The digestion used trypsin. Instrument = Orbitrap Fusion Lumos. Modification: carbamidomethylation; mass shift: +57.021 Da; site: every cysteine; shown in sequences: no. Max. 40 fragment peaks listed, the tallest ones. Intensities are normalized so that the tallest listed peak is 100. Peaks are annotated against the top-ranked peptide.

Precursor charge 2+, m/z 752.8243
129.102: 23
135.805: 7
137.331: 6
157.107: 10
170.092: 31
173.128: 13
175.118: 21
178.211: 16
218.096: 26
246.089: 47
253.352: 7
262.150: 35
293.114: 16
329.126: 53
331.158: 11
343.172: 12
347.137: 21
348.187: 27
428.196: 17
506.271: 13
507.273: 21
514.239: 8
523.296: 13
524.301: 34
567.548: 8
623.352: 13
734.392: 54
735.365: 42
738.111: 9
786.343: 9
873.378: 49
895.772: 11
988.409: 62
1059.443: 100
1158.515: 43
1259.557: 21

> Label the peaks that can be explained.
ion	m/z
y1-H2O	157.107
y1	175.118
a2	218.096
b2	246.089
y2	262.150
b3-H2O	329.126
b3	347.137
b4-H2O	428.196
y4	514.239
y7	786.343
y8	873.378
y9	988.409
y10	1059.443
y11	1158.515
y12	1259.557

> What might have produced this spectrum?
NMTVADSGTNHDSR (99%)

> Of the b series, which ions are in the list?
b2 and b3.

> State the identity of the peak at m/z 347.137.
The m/z 347.137 peak is b3, meaning the first 3 residues (NMT), charge 1+.